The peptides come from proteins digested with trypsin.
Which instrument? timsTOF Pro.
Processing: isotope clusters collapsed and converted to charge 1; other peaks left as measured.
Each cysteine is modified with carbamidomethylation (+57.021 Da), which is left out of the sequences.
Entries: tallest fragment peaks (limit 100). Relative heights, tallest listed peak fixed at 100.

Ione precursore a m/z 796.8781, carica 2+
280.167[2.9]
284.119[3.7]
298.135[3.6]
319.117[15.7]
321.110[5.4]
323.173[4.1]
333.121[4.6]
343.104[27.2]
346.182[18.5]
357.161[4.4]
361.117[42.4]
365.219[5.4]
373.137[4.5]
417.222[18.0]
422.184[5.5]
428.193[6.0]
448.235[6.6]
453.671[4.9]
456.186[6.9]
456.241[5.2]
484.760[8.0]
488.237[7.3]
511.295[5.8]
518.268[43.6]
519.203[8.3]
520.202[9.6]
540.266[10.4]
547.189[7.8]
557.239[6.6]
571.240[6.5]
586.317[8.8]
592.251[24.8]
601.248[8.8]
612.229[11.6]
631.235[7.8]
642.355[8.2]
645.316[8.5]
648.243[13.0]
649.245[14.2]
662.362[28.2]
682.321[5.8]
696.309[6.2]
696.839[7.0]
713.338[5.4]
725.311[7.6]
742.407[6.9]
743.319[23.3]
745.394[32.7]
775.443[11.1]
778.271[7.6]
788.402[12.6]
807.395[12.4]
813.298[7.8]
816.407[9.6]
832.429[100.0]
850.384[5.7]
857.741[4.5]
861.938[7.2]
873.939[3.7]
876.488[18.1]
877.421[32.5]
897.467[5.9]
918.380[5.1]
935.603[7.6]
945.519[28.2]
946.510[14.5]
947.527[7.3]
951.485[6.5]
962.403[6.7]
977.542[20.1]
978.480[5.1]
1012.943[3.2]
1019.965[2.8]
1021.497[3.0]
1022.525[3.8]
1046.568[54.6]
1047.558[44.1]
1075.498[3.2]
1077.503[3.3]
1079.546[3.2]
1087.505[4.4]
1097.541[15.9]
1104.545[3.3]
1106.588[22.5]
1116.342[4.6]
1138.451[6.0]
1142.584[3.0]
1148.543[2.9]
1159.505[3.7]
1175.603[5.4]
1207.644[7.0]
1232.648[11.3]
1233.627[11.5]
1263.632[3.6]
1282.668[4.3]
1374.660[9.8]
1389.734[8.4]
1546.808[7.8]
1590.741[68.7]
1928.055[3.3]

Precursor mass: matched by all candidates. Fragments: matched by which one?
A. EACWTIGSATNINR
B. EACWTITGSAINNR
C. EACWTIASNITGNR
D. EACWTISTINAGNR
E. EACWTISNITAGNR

Best fit: E

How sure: 0.99
Annotated peaks:
832.43  y8
1046.57  y10
518.27  y5
361.12  b3
745.39  y7
945.52  y9
343.10  b3-H2O
743.32  b6-H2O
346.18  y3
417.22  y4
648.24  b5
1232.65  y11
1374.66  y12-H2O
519.20  a4
547.19  b4
696.84  y12++
962.40  b8
333.12  a3
1159.51  b10-NH3
1075.50  b9